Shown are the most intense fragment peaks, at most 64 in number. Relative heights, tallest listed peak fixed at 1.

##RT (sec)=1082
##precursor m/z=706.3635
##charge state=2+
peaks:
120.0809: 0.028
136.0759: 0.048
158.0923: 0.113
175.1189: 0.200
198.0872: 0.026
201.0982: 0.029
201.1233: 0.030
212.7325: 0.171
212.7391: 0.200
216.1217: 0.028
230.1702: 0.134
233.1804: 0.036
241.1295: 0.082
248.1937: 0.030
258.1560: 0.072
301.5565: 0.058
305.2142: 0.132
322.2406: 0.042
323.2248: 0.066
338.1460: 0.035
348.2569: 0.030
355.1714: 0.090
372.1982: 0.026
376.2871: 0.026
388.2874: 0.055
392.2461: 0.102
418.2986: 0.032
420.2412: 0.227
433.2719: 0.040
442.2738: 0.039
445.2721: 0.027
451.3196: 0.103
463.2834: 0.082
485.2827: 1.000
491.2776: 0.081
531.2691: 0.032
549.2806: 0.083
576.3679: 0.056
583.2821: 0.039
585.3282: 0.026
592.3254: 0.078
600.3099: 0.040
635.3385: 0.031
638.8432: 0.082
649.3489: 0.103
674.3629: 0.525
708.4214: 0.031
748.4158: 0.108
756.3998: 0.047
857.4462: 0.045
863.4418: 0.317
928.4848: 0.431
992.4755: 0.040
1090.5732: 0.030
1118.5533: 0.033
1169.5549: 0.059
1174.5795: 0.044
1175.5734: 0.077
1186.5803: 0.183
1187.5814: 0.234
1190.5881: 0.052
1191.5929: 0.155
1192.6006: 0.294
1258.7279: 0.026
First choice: (tmtpro)-DATGVDINM(ox)R
Confidence: very high, 99%
Could also be: none in contention
PTMs: a TMTpro tag on the N-terminus and oxidation on M9
Theoretical neutral mass: 1410.7098 Da
Share of listed intensity explained: 57%
Protein's organism: Rattus norvegicus
Fragment matches: 485.2827 [y4-CH4SO]; 674.3629 [precursor-CH4SO++]; 928.4848 [y9-CH4SO]; 863.4418 [b6]; 420.2412 [b1]; 175.1189 [y1]; 305.2142 [intact tag]; 158.0923 [y1-NH3]; 748.4158 [b5]; 649.3489 [b4]; 392.2461 [a1]; 549.2806 [y4]; 463.2834 [a2]; 491.2776 [b2]; 592.3254 [b3]; 258.1560 [y2-CH4SO]; 756.3998 [y7-CH4SO]; 857.4462 [y8-CH4SO]; 600.3099 [y5-CH4SO]; 992.4755 [y9]; 531.2691 [y4-H2O]; 1090.5732 [b8]; 372.1982 [y3-CH4SO]

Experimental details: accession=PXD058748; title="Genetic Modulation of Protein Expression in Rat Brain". The sample was taken from Rattus norvegicus. The sample: material: whole brain. The proteins were cleaved with trypsin. For these measurements the instrument was Orbitrap Fusion and fragmentation was done by HCD.